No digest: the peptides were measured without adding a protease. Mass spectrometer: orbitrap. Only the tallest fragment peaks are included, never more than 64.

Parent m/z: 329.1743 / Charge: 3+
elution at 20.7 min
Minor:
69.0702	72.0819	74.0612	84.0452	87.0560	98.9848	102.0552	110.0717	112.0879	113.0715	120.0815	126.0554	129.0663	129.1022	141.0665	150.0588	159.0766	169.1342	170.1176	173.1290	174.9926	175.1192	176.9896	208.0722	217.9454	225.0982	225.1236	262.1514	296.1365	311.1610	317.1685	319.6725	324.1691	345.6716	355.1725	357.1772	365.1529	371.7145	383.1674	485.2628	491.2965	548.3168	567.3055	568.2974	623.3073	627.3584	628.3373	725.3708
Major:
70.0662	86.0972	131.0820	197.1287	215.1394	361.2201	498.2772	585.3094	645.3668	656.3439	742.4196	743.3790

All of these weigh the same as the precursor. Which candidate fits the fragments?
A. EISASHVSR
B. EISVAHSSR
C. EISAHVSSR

EISASHVSR, listed as A.

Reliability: 99%
Peak identities: 72.0819 V immonium; 84.0452 E-H2O immonium; 86.0972 L/I immonium; 102.0552 a1; 110.0717 H immonium; 112.0879 R-NH3 immonium; 131.0820 internal SA-CO; 141.0665 internal SA-H2O; 159.0766 internal SA; 175.1192 y1; 215.1394 a2; 225.0982 internal SH; 225.1236 b2-H2O; 262.1514 y2; 296.1365 internal ASH; 319.6725 y6-H2O²⁺; 324.1691 internal SHV; 361.2201 y3; 383.1674 internal SASH; 498.2772 y4; 567.3055 y5-H2O; 585.3094 y5; 656.3439 y6; 725.3708 y7-H2O; 743.3790 y7
Probable co-eluting peptide: ELPPGSTKR (3+, m/z 328.85): 491.2965 y4; 548.3168 y5; 645.3668 y6; 742.4196 y7